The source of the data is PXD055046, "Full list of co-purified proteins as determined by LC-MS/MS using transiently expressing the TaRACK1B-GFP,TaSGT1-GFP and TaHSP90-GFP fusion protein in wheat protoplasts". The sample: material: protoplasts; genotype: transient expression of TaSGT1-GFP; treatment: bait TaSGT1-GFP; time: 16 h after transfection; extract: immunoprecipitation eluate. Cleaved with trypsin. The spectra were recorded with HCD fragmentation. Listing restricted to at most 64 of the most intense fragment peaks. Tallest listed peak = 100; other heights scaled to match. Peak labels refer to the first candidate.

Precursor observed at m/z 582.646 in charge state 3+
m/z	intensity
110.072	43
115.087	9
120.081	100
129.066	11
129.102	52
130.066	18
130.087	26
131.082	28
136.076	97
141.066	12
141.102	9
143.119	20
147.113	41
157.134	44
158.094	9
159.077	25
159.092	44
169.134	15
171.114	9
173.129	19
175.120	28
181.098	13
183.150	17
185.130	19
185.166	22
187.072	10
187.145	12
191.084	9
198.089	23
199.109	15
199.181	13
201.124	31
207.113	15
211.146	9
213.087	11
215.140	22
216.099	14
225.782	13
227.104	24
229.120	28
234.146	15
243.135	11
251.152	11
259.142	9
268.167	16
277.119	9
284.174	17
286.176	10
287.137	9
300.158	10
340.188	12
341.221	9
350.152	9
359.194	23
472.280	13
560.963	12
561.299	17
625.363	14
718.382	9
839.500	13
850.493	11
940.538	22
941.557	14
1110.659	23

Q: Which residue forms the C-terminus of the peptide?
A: K, that is, lysine.

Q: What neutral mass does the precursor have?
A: Evaluating 3 × (m/z − 1.00728) gives 1744.916 Da.

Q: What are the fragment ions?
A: {"y1": 147.113, "y2": 284.174, "y5": 625.363, "y7": 839.500, "y8": 940.538, "y10": 1110.659, "b2": 159.077, "b3": 216.099, "b4": 287.137, "y1-18": 129.102, "y1-17": 130.087, "b2-18": 141.066, "b3-18": 198.089, "a2": 131.082, "a4": 259.142, "H immonium": 110.072, "Y immonium": 136.076, "W immonium": 159.092}

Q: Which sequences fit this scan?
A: ASGAYWGLTTLDLLHK (secure)

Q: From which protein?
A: Geranylgeranyl transferase type-2 subunit beta (LOC123151282, A0A3B6RHX6), residues 36 to 51 (shared; other genes: 2).

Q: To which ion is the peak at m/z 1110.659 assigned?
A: The peak at m/z 1110.659 belongs to y10, i.e. the last 10 residues (GLTTLDLLHK), charge 1+.